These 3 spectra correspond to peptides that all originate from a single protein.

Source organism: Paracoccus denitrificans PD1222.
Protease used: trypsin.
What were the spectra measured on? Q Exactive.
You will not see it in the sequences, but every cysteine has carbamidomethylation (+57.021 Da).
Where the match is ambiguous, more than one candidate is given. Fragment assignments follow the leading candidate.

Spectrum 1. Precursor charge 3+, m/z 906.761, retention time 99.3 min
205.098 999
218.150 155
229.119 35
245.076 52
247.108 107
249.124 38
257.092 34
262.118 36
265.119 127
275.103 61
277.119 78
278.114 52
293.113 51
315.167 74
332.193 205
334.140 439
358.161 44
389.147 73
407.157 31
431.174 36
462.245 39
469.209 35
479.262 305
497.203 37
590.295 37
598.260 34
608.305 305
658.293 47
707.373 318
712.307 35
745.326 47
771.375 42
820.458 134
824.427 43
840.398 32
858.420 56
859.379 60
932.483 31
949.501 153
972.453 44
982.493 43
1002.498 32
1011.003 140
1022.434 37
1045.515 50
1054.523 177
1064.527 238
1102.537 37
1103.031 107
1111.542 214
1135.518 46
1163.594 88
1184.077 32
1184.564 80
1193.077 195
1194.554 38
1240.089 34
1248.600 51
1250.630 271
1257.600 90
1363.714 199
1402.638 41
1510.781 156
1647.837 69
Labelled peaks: 218.150 = y2 +AK; 332.193 = y3 +N; 479.262 = y4 +F; 608.305 = y5 +E; 707.373 = y6 +V; 820.458 = y7 +I; 949.501 = y8 +E; 1064.527 = y9 +D; 1163.594 = y10 +V; 1250.630 = y11 +S; 1363.714 = y12 +L; 1510.781 = y13 +F; 1647.837 = y14 +H; 824.427 = y14 2+; 982.493 = y17 2+ +TNT; 1011.003 = y18 2+ +G; 1054.523 = y19 2+ +S; 1111.542 = y20 2+ +N; 1193.077 = y21 2+ +Y; 1257.600 = y22 2+ +E; 205.098 = b2 +GF; 334.140 = b3 +E; 497.203 = b4 +Y; 315.167 = y3-NH3; 590.295 = y5-H2O; 932.483 = y8-NH3; 1002.498 = y18-NH3 2+; 1045.515 = y19-H2O 2+; 1102.537 = y20-H2O 2+; 1103.031 = y20-NH3 2+; 1184.077 = y21-H2O 2+; 1184.564 = y21-NH3 2+; 1248.600 = y22-H2O 2+; 469.209 = a4; 229.119 = int(VE); 245.076 = int(DE); 249.124 = int(FE-CO); 262.118 = int(FN); 265.119 = int(EY-CO); 275.103 = int(EY-H2O); 277.119 = int(FE); 278.114 = int(YN); 293.113 = int(EY); 358.161 = int(DEI); 389.147 = int(EYN-H2O); 407.157 = int(EYN)
Hits:
1) GFEYNSGTNTHFLSVDEIVEFNAK: 99%

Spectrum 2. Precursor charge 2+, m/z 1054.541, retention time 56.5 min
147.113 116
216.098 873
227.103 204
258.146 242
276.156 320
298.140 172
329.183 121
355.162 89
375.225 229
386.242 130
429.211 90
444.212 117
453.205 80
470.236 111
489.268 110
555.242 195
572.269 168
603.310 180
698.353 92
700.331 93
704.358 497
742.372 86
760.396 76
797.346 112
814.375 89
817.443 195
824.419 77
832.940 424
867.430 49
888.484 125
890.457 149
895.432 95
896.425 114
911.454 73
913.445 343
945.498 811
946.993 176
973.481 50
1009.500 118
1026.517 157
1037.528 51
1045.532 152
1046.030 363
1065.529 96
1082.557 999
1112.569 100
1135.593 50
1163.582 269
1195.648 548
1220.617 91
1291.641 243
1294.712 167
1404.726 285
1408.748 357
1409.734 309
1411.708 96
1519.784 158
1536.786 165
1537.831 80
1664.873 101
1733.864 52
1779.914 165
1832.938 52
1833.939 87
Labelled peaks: 147.113 = y1 +K; 276.156 = y2 +E; 375.225 = y3 +V; 489.268 = y4 +N; 603.310 = y5 +N; 704.358 = y6 +T; 817.443 = y7 +I; 888.484 = y8 +A; 945.498 = y9 +G; 1082.557 = y10 +H; 1195.648 = y11 +I; 1294.712 = y12 +V; 1408.748 = y13 +N; 1664.873 = y16 +GAQ; 832.940 = y16 2+; 1779.914 = y17 +D; 890.457 = y17 2+; 946.993 = y18 2+ +I; 216.098 = b2 +TN; 329.183 = b3 +I; 444.212 = b4 +D; 572.269 = b6 +GA; 700.331 = b7 +Q; 814.375 = b8 +N; 913.445 = b9 +V; 1026.517 = b10 +I; 1163.582 = b11 +H; 1220.617 = b12 +G; 1291.641 = b13 +A; 1404.726 = b14 +I; 1733.864 = b17 +TNN; 867.430 = b17 2+; 1832.938 = b18 +V; 258.146 = y2-H2O; 1065.529 = y10-NH3; 1519.784 = y14-NH3; 760.396 = y14-NH3 2+; 824.419 = y16-NH3 2+; 555.242 = b6-NH3; 797.346 = b8-NH3; 895.432 = b9-H2O; 896.425 = b9-NH3; 1009.500 = b10-NH3; 1135.593 = a11; 1045.532 = prec-H2O 2+; 1046.030 = prec-NH3 2+; 429.211 = int(TNNV); 1833.939 = b18 iso1
Hits:
1) TNIDGAQNVIHGAITNNVEK: 99%

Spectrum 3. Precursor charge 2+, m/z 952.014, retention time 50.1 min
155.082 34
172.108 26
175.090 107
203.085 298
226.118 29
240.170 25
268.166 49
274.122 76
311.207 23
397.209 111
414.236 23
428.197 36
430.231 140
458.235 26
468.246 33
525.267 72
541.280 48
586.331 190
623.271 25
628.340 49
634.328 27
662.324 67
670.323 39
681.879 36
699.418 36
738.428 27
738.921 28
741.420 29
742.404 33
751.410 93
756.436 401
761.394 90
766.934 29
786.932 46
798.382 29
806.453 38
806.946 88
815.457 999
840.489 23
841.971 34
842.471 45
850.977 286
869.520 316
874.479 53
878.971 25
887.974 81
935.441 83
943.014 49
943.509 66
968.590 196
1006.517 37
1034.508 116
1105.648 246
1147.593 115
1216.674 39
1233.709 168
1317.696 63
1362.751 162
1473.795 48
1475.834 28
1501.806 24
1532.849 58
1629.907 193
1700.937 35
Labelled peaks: 430.231 = y4; 586.331 = y5 +R; 699.418 = y6 +I; 756.436 = y7 +G; 869.520 = y8 +I; 968.590 = y9 +V; 1105.648 = y10 +H; 1233.709 = y11 +Q; 1362.751 = y12 +E; 681.879 = y12 2+; 1475.834 = y13 +L; 1532.849 = y14 +G; 766.934 = y14 2+; 1629.907 = y15 +P; 815.457 = y15 2+; 1700.937 = y16 +A; 850.977 = y16 2+; 203.085 = b2 +AM; 274.122 = b3 +A; 428.197 = b5 +PG; 541.280 = b6 +L; 670.323 = b7 +E; 798.382 = b8 +Q; 935.441 = b9 +H; 1034.508 = b10 +V; 1147.593 = b11 +I; 1317.696 = b13 +GI; 1473.795 = b14 +R; 878.971 = b17 2+ +PGE; 1216.674 = y11-NH3; 806.453 = y15-H2O 2+; 806.946 = y15-NH3 2+; 841.971 = y16-H2O 2+; 842.471 = y16-NH3 2+; 175.090 = a2; 1006.517 = a10; 943.014 = prec-H2O 2+; 943.509 = prec-NH3 2+; 155.082 = int(PG); 226.118 = int(APG); 268.166 = int(PGL); 397.209 = int(PGLE); 525.267 = int(PGLEQ); 662.324 = int(PGLEQH)
Hits:
1) AMAPGLEQHVIGIRPGEK: 99%

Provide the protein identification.
Polysaccharide biosynthesis protein CapD (Pden_0093, A1AY66).

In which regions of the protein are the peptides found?
TNIDGAQNVIHGAITNNVEK (100-119), AMAPGLEQHVIGIRPGEK (239-256), GFEYNSGTNTHFLSVDEIVEFNAK (307-330).

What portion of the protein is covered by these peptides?
Together they cover 62 out of 333 residues (19%).